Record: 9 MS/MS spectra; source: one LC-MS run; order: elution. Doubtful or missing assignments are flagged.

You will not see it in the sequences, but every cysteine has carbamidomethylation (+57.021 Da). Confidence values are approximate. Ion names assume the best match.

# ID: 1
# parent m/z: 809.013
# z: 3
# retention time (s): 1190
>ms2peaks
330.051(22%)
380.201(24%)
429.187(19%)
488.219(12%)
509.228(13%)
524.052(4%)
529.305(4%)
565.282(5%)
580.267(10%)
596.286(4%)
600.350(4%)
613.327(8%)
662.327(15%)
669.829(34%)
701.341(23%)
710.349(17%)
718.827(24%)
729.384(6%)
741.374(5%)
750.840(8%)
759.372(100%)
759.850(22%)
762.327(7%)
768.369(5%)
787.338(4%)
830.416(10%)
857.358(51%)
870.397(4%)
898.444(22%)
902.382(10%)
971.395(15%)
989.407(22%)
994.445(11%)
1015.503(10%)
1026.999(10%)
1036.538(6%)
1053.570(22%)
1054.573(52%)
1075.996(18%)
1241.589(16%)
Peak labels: y7-H3PO4²⁺ at 380.20, y7²⁺ at 429.19, y5-H3PO4 at 565.28, internal-PPEGQA at 580.27, y6-H3PO4 at 662.33, y13-H3PO4²⁺ at 669.83, y13²⁺ at 718.83, y14²⁺ at 762.33, b8 at 787.34, y8-H3PO4 at 830.42, y7 at 857.36, b9 at 902.38, y18²⁺ at 971.40, b10 at 989.41, y20-H3PO4²⁺ at 994.45, y10-H3PO4 at 1015.50, y12-H3PO4 at 1241.59
Suggested sequence: PLEGSSSEDSPPEGQAPPSHS[Phospho]PR
Confidence: 75%
Alternatives: PLEGSSSEDSPPEGQAPPS[Phospho]HSPR 25%
These differ only in where the modification sits.
Precursor neutral mass: 2424.017 Da

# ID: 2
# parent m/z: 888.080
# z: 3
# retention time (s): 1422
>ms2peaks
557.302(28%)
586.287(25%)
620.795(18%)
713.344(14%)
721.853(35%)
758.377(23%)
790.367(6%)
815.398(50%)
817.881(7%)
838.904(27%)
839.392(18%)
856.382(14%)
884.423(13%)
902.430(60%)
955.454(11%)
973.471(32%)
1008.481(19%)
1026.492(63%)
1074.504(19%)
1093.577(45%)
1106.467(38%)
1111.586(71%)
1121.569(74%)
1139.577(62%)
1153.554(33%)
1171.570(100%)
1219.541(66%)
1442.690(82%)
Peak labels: y5 at 557.30, y13²⁺ at 586.29, y14-H2O²⁺ at 620.80, y16²⁺ at 721.85, y8 at 758.38, y9 at 815.40, y10-H2O at 884.42, y10 at 902.43, y11-H2O at 955.45, y11 at 973.47, b11-H3PO4 at 1008.48, y12 at 1074.50, b11 at 1106.47, b12-H3PO4 at 1121.57, y13-H2O at 1153.55, y13 at 1171.57, b12 at 1219.54, y16 at 1442.69
Suggested sequence: ATAS[Phospho]PRPSSGNIPSSPTASGGGSPTSPR isolated at M+1
Confidence: 60%
Alternatives: ATASPRPSS[Phospho]GNIPSSPTASGGGSPTSPR isolated at M+1 10%; ATASPRPS[Phospho]SGNIPSSPTASGGGSPTSPR isolated at M+1 10%; AT[Phospho]ASPRPSSGNIPSSPTASGGGSPTSPR isolated at M+1 10%
These differ only in where the modification sits.
Precursor neutral mass: 2661.218 Da (M+1 peak)

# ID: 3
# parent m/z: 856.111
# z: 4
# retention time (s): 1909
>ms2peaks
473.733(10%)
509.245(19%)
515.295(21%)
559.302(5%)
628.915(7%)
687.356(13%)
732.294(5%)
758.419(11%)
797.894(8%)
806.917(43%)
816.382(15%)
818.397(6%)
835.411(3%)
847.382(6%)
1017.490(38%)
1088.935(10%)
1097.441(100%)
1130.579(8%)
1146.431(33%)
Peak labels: b9²⁺ at 473.73, b10²⁺ at 509.25, y4 at 515.30, b6 at 559.30, b7 at 687.36, y7 at 816.38, b8 at 818.40, b10 at 1017.49, y20-H3PO4²⁺ at 1097.44, b11 at 1130.58, y20²⁺ at 1146.43
Suggested sequence: PHAPGVQMQAIPEDAVHEDS[Phospho]GDEDGEDPDKR
Confidence: 90%
Calculated monoisotopic mass: 3420.4202 Da; Intensity explained: 74%; Precursor neutral mass: 3420.415 Da

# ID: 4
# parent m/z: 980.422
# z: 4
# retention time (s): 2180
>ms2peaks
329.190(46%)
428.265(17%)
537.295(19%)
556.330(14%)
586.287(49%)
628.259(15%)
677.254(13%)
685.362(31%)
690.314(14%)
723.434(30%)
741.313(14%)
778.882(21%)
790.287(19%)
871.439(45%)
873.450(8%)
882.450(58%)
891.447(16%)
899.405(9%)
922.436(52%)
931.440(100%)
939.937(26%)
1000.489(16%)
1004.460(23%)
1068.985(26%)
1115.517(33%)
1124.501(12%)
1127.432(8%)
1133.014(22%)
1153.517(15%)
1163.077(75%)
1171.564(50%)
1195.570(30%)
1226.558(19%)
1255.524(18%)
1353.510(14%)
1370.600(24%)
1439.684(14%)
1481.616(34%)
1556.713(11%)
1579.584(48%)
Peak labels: y3 at 329.19, y4 at 428.27, y5 at 556.33, y6 at 685.36, y7 at 871.44, y8 at 1000.49, y9 at 1115.52, y10-H2O at 1226.56, y12-H3PO4 at 1370.60, y13-H2O at 1579.58
Suggested sequence: LTISNGPKNHSVNEEEQEEQGEGS[Phospho]EDEWEQVGPR isolated at M+1
Confidence: 30%
Alternatives: LTISNGPKNHS[Phospho]VNEEEQEEQGEGSEDEWEQVGPR isolated at M+1 10%; LTIS[Phospho]NGPKNHSVNEEEQEEQGEGSEDEWEQVGPR isolated at M+1 5%; LT[Phospho]ISN[Deamidated]GPKNHSVNEEEQEEQGEGSEDEWEQVGPR 5%
Precursor neutral mass: 3917.659 Da (M+1 peak)

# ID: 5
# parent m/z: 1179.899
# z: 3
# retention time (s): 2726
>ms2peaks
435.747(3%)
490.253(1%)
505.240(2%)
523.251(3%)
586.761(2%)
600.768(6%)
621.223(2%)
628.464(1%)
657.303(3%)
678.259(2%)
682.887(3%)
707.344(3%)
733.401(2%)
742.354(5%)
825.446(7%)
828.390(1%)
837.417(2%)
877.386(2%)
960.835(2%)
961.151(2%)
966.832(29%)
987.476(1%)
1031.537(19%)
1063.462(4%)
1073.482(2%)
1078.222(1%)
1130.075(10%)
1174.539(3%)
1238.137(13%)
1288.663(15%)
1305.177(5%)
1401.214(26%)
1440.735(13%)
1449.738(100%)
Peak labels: y7²⁺ at 435.75, b6-H2O at 621.22, y12²⁺ at 682.89, y13²⁺ at 733.40, y19²⁺ at 1031.54, y24²⁺ at 1238.14, y25²⁺ at 1288.66, y27²⁺ at 1401.21, y28-H2O²⁺ at 1440.74, y28²⁺ at 1449.74
Suggested sequence: TAST[Phospho]PTPPQTGGGLEPQANGETPQVAVIVRPDDR isolated at M+1
Confidence: 35%
Alternatives: TAS[Phospho]TPTPPQTGGGLEPQANGETPQVAVIVRPDDR isolated at M+1 15%; TASTPT[Phospho]PPQTGGGLEPQANGETPQVAVIVRPDDR isolated at M+1 5%
These differ only in where the modification sits.
Precursor neutral mass: 3536.675 Da (M+1 peak)

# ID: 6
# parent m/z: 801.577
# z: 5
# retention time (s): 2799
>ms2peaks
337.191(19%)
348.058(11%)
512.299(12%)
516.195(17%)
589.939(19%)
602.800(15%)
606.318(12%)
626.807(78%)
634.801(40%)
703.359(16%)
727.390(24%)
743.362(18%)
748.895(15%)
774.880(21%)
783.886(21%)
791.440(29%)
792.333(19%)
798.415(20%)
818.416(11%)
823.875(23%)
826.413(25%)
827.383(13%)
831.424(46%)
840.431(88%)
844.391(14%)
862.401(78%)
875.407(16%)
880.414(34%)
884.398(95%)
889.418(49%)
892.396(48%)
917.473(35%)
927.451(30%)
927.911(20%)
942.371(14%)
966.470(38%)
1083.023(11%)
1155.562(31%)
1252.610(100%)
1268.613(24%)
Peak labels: y4 at 512.30, internal-PSSDE at 516.20, y16³⁺ at 589.94, y11²⁺ at 626.81, y6 at 727.39, b14-H3PO4²⁺ at 783.89, y7 at 798.42, b14-H2O²⁺ at 823.88, b15-H3PO4²⁺ at 840.43, y16-H2O²⁺ at 875.41, b15-H2O²⁺ at 880.41, y16²⁺ at 884.40, b15²⁺ at 889.42, y8 at 927.45, y17²⁺ at 927.91, y10 at 1155.56, y11 at 1252.61, y24²⁺ at 1268.61
Suggested sequence: NS[Phospho]PVTKT[Phospho]PPRDLPTIP[Oxidation]GVTSPSSDEPPMEASQSHLR isolated at M+2
Confidence: 75%
Alternatives: NS[Phospho]PVTKT[Phospho]PPRDLPTIPGVTSPSSDEPPM[Oxidation]EASQSHLR isolated at M+2 10%
These differ only in where the modification sits.
Precursor neutral mass: 4002.849 Da (M+2 peak)

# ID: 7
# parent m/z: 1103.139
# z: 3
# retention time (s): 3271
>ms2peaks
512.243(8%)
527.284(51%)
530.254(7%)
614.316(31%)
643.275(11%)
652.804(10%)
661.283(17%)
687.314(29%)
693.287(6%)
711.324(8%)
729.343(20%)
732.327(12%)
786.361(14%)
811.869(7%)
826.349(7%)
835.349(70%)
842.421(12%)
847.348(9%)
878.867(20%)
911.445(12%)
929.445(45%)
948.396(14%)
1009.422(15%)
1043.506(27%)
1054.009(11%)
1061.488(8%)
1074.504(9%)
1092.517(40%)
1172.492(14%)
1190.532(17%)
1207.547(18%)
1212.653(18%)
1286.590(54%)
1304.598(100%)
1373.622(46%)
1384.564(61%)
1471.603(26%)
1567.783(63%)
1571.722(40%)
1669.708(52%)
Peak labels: b5-H2O at 512.24, y5 at 527.28, b5 at 530.25, y6 at 614.32, y12²⁺ at 652.80, y13-H3PO4²⁺ at 687.31, y7-H2O at 711.32, y7 at 729.34, y15-H3PO4²⁺ at 786.36, y15-H2O²⁺ at 826.35, y15²⁺ at 835.35, y8 at 842.42, y16²⁺ at 878.87, y9-H2O at 911.45, y9 at 929.45, y10-H2O at 1074.50, y10 at 1092.52, y11-NH3 at 1190.53, y11 at 1207.55, y12-H2O at 1286.59, y12 at 1304.60, y13-H3PO4 at 1373.62, y13 at 1471.60, y15-H3PO4 at 1571.72, y15 at 1669.71
Suggested sequence: ALSEEM[Oxidation]ADTLEEGSASPTS[Phospho]PDYSLDSPGPEK isolated at M+1
Confidence: 65%
Alternatives: ALSEEM[Oxidation]ADTLEEGSASPTSPDYS[Phospho]LDSPGPEK isolated at M+1 20%
These differ only in where the modification sits.
Precursor neutral mass: 3306.395 Da (M+1 peak)

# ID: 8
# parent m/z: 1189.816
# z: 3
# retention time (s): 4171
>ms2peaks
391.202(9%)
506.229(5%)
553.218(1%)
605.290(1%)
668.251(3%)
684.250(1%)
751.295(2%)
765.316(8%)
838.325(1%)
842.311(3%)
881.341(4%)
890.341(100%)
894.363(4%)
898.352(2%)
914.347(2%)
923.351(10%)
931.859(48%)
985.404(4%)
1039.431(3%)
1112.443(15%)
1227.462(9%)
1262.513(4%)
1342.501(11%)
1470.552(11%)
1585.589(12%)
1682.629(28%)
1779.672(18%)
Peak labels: y4 at 506.23, y5 at 605.29, internal-PPDQDD at 668.25, b5 at 684.25, y6 at 765.32, y15-H2O²⁺ at 881.34, y15²⁺ at 890.34, y7 at 894.36, b7-H2O at 914.35, y16-H3PO4²⁺ at 931.86, b8-H2O at 985.40, y9 at 1112.44, y10 at 1227.46, y11 at 1342.50, y12 at 1470.55, y13 at 1585.59, y14 at 1682.63, y15 at 1779.67
Suggested sequence: YFDEEFTAQM[Oxidation]ITIT[Phospho]PPDQDDSMECVDSER isolated at M+2
Confidence: 75%
Alternatives: YFDEEFTAQM[Oxidation]IT[Phospho]ITPPDQDDSMECVDSER isolated at M+2 5%; YFDEEFT[Phospho]AQM[Oxidation]ITITPPDQDDSMECVDSER isolated at M+2 5%
These differ only in where the modification sits.
Precursor neutral mass: 3566.426 Da (M+2 peak)

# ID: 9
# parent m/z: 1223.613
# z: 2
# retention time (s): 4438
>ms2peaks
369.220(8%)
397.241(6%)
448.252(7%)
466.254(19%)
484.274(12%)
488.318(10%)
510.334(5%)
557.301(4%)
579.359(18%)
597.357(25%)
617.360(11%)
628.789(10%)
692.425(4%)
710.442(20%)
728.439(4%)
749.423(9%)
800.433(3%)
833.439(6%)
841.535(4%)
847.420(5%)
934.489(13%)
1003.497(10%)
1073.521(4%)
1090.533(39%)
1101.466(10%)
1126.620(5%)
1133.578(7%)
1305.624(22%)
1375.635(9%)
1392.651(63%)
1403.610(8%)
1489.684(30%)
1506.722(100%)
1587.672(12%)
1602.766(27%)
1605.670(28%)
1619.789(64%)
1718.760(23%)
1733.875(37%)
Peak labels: b4-H2O at 397.24, b5-H2O at 484.27, y4 at 488.32, b6-H2O at 597.36, y5 at 617.36, b7-H2O at 710.44, y7 at 833.44, b8 at 841.54, y8 at 934.49, y9-H3PO4 at 1003.50, y10-H3PO4 at 1090.53, y9 at 1101.47, y12-H3PO4 at 1305.62, y13-H3PO4 at 1392.65, y12 at 1403.61, y14-H3PO4 at 1506.72, y14-NH3 at 1587.67, y15-H3PO4 at 1619.79
Suggested sequence: SILTSLLLNSSQSS[Phospho]TSEETVLR isolated at M+1
Confidence: 75%
Alternatives: SILTSLLLNSSQS[Phospho]STSEETVLR isolated at M+1 5%
These differ only in where the modification sits.
Precursor neutral mass: 2445.211 Da (M+1 peak)

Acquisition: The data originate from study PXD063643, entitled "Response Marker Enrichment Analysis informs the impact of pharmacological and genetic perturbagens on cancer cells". The sample is from Homo sapiens. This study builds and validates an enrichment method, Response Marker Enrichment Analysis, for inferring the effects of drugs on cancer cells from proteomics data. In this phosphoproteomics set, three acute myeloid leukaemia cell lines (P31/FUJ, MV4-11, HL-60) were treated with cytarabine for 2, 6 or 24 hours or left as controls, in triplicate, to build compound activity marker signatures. Sample details: strain: P31/FUJ; material: acute myeloid leukaemia cell line cells; health: acute myeloid leukaemia; treatment: cytarabine; dose: 2 µM; time: 24 h; extract: phosphopeptide enrichment (TiO2). Proteins were digested with trypsin. The mass spectrometer was Q Exactive.